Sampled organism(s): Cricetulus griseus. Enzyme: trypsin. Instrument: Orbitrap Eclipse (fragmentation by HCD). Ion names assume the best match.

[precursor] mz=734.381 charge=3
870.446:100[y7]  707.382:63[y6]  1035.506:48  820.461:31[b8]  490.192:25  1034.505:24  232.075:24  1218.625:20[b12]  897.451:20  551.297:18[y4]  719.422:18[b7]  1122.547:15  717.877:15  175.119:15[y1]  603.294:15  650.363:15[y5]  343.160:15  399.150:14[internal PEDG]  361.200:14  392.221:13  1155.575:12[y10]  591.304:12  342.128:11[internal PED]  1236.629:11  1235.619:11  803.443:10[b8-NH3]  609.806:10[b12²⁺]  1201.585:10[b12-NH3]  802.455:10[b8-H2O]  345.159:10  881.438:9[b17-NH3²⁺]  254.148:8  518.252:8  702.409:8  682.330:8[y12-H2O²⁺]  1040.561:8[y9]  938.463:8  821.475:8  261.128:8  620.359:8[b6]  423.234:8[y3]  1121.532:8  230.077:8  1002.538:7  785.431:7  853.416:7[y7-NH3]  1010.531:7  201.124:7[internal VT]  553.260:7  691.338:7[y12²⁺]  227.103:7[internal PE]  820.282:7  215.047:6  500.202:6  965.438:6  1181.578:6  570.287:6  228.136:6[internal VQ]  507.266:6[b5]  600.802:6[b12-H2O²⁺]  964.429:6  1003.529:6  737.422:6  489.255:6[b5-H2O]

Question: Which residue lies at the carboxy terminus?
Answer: Arginine, i.e. R.

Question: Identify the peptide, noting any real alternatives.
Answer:
- QGAHIIVTPEDGIYGVQFTR (0.99)

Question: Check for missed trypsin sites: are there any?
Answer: The peptide contains none.